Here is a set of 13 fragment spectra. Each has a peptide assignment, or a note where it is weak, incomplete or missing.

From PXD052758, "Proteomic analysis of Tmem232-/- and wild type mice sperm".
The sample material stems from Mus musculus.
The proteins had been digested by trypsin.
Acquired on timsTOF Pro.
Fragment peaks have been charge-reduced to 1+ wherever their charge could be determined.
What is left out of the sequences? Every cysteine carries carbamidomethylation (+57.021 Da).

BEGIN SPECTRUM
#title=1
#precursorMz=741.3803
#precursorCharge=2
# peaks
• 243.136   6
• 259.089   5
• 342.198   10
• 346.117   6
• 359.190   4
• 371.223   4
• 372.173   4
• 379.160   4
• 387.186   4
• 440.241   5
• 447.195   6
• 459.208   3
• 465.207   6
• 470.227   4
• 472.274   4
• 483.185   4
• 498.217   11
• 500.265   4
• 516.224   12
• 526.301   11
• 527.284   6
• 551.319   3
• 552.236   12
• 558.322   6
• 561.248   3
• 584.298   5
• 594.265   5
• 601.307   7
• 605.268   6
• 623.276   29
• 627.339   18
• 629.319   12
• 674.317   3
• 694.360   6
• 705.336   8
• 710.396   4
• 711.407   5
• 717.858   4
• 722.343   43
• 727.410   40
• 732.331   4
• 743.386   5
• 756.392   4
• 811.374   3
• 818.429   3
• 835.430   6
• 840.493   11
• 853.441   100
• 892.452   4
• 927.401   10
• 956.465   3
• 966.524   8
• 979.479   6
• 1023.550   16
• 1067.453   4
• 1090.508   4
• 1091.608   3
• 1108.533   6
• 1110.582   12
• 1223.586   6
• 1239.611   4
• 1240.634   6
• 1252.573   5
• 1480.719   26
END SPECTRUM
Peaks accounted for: 526.30 -> y5; 627.34 -> y6 +T; 756.39 -> y7 +E; 853.44 -> y8 +P; 966.52 -> y9 +L; 1023.55 -> y10 +G; 1110.58 -> y11 +S; 1239.61 -> y12 +E; 243.14 -> b2 +LE; 372.17 -> b3 +E; 459.21 -> b4 +S; 516.22 -> b5 +G; 629.32 -> b6 +L; 956.47 -> b9 +PET; 371.22 -> y4-H2O; 835.43 -> y8-H2O; 498.22 -> b5-H2O; 387.19 -> internal ESGL; 465.21 -> internal PETH; 623.28 -> internal PETHSA
Call: LEESGLPETHSAVL (0.99)
Precursor mass error: +3.4 ppm | Intensity explained: 45% | Cleavages seen: 8 of 13 | Neutral mass: 1480.746 Da | Residues whose order the peaks leave open: L1-E2, H10-L14

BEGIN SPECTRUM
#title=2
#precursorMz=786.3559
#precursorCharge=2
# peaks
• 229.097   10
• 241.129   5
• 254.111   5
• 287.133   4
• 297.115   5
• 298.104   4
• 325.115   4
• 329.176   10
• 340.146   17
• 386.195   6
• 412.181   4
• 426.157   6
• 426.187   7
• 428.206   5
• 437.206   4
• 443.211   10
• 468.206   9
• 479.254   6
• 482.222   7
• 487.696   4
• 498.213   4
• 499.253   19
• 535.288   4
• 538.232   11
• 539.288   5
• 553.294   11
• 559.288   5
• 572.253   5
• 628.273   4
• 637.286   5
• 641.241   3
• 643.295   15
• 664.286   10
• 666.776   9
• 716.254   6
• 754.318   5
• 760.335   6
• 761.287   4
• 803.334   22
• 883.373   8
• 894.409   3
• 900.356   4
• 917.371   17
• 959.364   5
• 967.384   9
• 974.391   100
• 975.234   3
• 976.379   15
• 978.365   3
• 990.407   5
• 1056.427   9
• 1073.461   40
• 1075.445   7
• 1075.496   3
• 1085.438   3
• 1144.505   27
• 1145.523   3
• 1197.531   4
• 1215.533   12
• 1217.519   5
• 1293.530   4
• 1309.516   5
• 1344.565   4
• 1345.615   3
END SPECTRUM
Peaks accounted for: 443.21 -> y3 +HMR; 572.25 -> y4 +E; 643.30 -> y5 +A; 803.33 -> y6 +C; 917.37 -> y7 +N; 974.39 -> y8 +G; 487.70 -> y8^2+; 1073.46 -> y9 +V; 1144.51 -> y10 +A; 1215.53 -> y11 +A; 1344.57 -> y12 +E; 428.21 -> b4; 499.25 -> b5 +A; 426.19 -> y3-NH3; 900.36 -> y7-NH3; 1056.43 -> y9-NH3; 1197.53 -> y11-H2O; 664.29 -> y12-NH3^2+; 340.15 -> b3-NH3; 482.22 -> b5-NH3; 329.18 -> a3
Call: LNEAAVGNCAEHMR (0.99)
Precursor mass error: -0.5 ppm | Intensity explained: 59% | Cleavages seen: 10 of 13 | Neutral mass: 1570.697 Da | Residues whose order the peaks leave open: L1-N2, H12-R14

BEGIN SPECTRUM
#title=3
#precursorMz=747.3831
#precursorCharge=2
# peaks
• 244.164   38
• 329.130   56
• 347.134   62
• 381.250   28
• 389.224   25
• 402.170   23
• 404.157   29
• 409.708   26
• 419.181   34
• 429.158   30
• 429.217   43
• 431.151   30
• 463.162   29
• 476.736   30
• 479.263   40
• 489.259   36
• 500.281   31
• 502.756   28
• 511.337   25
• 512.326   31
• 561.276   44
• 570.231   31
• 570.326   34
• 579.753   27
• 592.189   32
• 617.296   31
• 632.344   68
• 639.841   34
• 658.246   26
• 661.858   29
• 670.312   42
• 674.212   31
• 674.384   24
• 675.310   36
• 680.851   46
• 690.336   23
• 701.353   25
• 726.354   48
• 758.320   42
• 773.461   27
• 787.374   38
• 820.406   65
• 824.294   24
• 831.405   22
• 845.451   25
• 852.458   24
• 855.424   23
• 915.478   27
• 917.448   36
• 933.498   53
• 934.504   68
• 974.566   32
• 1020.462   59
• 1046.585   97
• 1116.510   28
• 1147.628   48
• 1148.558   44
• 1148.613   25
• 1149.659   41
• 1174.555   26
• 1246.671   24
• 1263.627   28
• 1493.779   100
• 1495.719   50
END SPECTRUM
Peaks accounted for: 820.41 -> y7; 933.50 -> y8 +L; 1046.59 -> y9 +L; 1147.63 -> y10 +T; 1246.67 -> y11 +V; 347.13 -> b3 +CSV; 561.28 -> b5 +TL; 917.45 -> b8 +LNE; 915.48 -> y8-H2O; 329.13 -> b3-H2O
Call: CSVTLLNETESLK (0.85)
Precursor mass error: +4.9 ppm | Intensity explained: 21% | Cleavages seen: 6 of 12 | Neutral mass: 1492.752 Da | Residues whose order the peaks leave open: C1-S2, N7-E8, T9-K13

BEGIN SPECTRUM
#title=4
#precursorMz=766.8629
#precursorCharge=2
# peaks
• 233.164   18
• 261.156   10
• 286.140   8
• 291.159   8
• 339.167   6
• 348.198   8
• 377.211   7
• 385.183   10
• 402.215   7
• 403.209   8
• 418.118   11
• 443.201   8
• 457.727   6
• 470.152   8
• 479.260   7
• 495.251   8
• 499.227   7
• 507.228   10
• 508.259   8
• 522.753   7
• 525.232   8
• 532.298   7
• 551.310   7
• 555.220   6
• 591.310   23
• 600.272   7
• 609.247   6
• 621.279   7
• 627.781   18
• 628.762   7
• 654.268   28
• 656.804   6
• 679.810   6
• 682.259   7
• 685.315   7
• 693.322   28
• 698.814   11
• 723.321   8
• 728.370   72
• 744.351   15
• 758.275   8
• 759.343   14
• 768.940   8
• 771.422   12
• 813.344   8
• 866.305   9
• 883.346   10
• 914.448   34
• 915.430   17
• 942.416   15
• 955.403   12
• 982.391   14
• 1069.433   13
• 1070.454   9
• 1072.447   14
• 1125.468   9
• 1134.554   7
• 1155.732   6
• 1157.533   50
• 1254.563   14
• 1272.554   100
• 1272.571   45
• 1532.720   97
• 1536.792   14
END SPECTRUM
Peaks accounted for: none
Call: none found
Neutral mass: 1531.711 Da

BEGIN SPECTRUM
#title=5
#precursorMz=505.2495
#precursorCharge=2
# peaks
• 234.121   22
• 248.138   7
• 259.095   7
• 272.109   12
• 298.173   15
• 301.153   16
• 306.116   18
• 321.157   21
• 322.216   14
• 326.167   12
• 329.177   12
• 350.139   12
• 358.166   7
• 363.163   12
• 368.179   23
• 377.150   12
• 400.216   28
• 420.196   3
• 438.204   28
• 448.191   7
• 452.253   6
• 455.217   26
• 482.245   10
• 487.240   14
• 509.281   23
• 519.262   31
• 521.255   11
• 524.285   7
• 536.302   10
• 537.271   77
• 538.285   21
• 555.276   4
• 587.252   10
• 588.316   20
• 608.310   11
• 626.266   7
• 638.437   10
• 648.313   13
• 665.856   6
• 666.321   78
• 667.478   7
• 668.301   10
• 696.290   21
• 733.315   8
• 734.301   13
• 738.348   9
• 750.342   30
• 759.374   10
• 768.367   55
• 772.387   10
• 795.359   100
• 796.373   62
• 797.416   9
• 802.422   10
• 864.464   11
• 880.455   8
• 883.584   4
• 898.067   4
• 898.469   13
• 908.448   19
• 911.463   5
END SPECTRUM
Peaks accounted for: none
Call: unidentified
Neutral mass: 1008.484 Da

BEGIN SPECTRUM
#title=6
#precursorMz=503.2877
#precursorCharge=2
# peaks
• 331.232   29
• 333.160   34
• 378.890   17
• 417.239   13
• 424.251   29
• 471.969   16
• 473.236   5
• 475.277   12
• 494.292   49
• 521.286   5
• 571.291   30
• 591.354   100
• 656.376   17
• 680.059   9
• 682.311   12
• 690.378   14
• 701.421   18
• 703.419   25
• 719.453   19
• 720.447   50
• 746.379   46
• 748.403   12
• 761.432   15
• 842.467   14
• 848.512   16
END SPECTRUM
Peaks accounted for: 331.23 -> y3 +ALK; 494.29 -> y4 +Y; 591.35 -> y5 +P; 719.45 -> y6 +K; 424.25 -> y7^2+ +Q; 746.38 -> b7
Call: GTQKPYALK (0.95)
Precursor mass error: -4.6 ppm | Intensity explained: 45% | Cleavages seen: 6 of 8 | Neutral mass: 1004.561 Da | Residues whose order the peaks leave open: G1-T2, L8-K9

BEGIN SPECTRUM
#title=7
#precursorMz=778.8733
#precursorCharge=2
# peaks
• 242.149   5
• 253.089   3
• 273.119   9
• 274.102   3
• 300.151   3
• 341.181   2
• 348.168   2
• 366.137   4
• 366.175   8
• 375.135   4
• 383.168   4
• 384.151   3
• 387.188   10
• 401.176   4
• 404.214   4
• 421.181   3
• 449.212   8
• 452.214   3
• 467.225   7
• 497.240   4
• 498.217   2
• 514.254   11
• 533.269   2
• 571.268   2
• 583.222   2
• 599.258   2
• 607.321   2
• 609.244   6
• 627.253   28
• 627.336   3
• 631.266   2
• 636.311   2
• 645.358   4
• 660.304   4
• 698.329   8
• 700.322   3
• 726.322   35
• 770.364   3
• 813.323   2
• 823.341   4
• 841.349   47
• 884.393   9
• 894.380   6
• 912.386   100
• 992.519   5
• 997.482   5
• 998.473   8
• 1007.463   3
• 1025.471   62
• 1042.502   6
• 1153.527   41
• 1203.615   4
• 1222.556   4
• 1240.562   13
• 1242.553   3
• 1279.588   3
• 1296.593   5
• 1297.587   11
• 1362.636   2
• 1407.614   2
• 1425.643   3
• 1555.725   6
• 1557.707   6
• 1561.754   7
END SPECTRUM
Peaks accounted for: none
Call: not identified
Neutral mass: 1555.732 Da

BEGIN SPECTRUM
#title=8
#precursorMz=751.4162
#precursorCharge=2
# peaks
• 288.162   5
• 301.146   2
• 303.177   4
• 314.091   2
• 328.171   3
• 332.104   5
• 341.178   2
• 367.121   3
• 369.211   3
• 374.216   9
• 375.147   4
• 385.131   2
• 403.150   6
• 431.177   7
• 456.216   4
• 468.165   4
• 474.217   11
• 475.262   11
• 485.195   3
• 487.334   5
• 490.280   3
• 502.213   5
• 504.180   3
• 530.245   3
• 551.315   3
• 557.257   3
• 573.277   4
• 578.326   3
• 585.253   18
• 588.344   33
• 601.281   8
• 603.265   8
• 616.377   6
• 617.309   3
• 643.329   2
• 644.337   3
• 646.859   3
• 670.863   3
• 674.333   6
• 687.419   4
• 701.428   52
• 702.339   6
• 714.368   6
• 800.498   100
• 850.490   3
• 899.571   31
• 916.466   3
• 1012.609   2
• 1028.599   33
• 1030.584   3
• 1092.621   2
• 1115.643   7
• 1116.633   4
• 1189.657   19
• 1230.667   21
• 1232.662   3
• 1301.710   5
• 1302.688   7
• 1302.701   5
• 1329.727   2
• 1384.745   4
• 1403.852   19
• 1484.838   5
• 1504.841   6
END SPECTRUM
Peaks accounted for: none
Call: no reliable match
Neutral mass: 1500.818 Da

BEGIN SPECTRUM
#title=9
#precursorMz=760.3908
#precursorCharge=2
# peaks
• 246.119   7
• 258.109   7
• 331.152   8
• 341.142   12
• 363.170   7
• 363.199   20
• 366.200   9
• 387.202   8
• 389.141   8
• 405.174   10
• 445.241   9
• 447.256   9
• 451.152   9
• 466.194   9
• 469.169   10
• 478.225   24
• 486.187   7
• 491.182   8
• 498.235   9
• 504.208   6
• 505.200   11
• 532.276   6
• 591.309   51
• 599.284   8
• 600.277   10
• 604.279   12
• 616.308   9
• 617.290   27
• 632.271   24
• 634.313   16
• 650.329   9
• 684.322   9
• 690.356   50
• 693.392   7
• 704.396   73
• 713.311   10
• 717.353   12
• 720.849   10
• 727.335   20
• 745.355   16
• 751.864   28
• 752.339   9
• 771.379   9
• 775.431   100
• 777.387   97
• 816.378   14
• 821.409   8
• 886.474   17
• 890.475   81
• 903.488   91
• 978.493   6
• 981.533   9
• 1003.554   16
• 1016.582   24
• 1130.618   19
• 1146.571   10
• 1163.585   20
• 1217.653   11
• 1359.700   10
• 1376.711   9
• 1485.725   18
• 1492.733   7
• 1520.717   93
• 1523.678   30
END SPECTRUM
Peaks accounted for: none
Call: unassigned
Neutral mass: 1518.767 Da

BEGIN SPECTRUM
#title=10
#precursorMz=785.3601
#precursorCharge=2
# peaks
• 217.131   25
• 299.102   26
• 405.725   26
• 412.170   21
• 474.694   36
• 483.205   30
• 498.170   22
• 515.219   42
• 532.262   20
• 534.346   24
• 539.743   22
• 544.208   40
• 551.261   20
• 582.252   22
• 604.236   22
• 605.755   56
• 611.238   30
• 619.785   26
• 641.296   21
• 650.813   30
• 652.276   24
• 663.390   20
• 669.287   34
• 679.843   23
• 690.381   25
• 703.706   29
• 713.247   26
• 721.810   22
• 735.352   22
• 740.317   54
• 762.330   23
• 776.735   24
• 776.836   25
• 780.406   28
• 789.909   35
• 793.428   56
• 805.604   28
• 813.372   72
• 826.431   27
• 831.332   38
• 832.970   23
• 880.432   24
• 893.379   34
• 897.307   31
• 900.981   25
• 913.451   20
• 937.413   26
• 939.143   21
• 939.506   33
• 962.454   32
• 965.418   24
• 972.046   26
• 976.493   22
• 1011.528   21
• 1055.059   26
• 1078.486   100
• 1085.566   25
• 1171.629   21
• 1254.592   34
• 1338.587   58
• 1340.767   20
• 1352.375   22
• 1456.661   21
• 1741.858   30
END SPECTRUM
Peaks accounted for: none
Call: no confident match
Neutral mass: 1568.706 Da

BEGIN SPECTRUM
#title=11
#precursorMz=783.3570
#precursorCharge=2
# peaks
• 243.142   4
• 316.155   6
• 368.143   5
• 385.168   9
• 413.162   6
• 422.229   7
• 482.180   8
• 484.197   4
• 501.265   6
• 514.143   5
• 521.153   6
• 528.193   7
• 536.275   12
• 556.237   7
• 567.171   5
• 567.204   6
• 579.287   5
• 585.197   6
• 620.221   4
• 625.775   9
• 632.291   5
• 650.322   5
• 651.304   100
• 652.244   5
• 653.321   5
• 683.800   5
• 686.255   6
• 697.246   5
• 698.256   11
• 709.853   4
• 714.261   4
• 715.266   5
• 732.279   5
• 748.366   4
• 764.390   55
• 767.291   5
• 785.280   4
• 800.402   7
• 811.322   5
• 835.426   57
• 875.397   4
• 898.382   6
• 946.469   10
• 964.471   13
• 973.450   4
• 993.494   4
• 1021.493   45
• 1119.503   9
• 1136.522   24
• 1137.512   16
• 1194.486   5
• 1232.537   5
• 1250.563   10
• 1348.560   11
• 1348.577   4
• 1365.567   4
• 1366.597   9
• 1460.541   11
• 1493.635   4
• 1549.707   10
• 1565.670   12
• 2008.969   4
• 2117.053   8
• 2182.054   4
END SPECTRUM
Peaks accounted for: none
Call: no confident match
Neutral mass: 1564.699 Da

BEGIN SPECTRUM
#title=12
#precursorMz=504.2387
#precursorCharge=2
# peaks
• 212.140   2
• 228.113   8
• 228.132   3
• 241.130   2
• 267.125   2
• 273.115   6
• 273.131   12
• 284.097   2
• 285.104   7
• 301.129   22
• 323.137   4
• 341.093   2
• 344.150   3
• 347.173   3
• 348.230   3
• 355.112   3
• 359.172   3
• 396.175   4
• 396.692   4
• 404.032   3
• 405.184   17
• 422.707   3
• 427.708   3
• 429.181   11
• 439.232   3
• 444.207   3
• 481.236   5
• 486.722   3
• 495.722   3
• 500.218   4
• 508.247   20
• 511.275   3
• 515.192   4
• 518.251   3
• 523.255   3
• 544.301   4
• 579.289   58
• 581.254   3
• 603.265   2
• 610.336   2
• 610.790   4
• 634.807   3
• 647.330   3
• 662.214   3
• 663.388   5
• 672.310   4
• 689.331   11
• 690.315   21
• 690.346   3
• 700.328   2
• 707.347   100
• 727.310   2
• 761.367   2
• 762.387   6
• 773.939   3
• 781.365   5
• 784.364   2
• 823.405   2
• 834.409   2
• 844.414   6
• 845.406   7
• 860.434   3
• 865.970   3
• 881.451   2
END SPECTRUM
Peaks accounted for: 508.25 -> y4; 579.29 -> y5 +A; 707.35 -> y6 +Q; 844.41 -> y7 +H; 422.71 -> y7^2+; 301.13 -> b2 +YH; 429.18 -> b3 +Q; 500.22 -> b4 +A; 273.12 -> y2-NH3; 344.15 -> y3-NH3; 689.33 -> y6-H2O; 690.32 -> y6-NH3; 700.33 -> b6-H2O; 273.13 -> a2; 495.72 -> precursor-NH3^2+; 347.17 -> internal QAF
Call: YHQAFADR (0.55)
Neutral mass: 1006.463 Da

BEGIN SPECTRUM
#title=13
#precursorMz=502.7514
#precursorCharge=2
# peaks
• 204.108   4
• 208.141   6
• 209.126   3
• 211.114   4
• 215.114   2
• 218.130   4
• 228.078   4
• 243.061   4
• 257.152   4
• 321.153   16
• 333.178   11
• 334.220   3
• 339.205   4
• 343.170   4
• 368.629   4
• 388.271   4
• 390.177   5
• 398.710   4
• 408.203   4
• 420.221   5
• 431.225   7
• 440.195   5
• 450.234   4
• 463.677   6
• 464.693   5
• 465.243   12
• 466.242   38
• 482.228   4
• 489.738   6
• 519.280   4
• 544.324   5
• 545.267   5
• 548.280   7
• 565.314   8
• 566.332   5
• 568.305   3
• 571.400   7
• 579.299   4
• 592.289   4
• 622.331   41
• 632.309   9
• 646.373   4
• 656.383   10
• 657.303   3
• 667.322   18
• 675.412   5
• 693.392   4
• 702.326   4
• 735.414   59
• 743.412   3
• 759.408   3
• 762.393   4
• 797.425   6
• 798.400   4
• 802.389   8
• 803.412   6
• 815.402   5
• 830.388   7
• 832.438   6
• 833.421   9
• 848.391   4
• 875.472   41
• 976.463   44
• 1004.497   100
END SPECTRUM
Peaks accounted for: none
Call: unknown
Neutral mass: 1003.488 Da